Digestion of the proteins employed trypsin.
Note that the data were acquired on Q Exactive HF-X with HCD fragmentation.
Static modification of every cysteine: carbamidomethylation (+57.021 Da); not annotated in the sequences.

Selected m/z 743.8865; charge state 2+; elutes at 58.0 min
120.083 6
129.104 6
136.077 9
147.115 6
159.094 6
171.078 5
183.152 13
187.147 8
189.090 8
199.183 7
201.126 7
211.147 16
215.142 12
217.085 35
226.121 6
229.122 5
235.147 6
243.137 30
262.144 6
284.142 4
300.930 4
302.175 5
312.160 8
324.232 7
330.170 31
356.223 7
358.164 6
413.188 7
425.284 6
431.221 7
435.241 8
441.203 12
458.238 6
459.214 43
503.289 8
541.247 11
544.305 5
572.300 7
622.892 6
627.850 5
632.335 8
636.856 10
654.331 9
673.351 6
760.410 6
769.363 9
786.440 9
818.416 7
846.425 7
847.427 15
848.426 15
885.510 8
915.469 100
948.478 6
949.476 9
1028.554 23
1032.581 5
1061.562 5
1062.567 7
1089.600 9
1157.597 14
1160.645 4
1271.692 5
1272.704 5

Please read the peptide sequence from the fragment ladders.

For the precursor at m/z 743.8865 in charge state 2+, the neutral mass is 1485.758 Da.

y series from the C-terminal end, starting value H2O + H+ (19.018):
y1 147.115: +128.097 = K
y2 262.144: +115.029 = D
y4 503.289: +241.145 = a mass that would fit L/I + Q
y5 632.335: +129.046 = E
y6 818.416: +186.081 = W
y7 915.469: +97.053 = P
y8 1028.554: +113.085 = L/I
y9 1157.597: +129.043 = E
Gap between the last y ion and the whole peptide (MH+): 329.17 = an unassigned stretch

b ladder from the N-terminus, baseline proton = 1.007:
b2 217.085: +216.078 = a mass that would fit D + T, or E + S
b3 330.170: +113.085 = L/I
b4 459.214: +129.044 = E
b5 572.300: +113.086 = L/I

These singly charged ions give only part of the sequence: <gap 216.078>LELPWE<gap 241.145>DK. Leu and Ile weigh the same, so both are written L.

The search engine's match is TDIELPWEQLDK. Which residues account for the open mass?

- TD: calculated 216.075, observed 216.078
- QL: calculated 241.143, observed 241.145
Peptide mass: 1485.735 Da (calculated).

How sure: near certain
Ion assignments: 129.104 y1-H2O | 147.115 y1 | 159.094 immonium W | 183.152 internal LP-CO | 189.090 a2 | 201.126 internal DI-CO | 211.147 internal LP | 215.142 internal IE-CO | 217.085 b2 | 229.122 internal DI | 243.137 internal IE | 262.144 y2 | 284.142 internal PW | 302.175 a3 | 312.160 b3-H2O | 330.170 b3 | 356.223 internal IEL | 358.164 internal DIE | 413.188 internal PWE | 431.221 a4 | 441.203 b4-H2O | 458.238 y7 2+ | 459.214 b4 | 503.289 y4 | 541.247 internal PWEQ | 544.305 a5 | 572.300 b5 | 632.335 y5 | 654.331 internal PWEQL | 769.363 internal PWEQLD | 818.416 y6 | 915.469 y7 | 1028.554 y8 | 1157.597 y9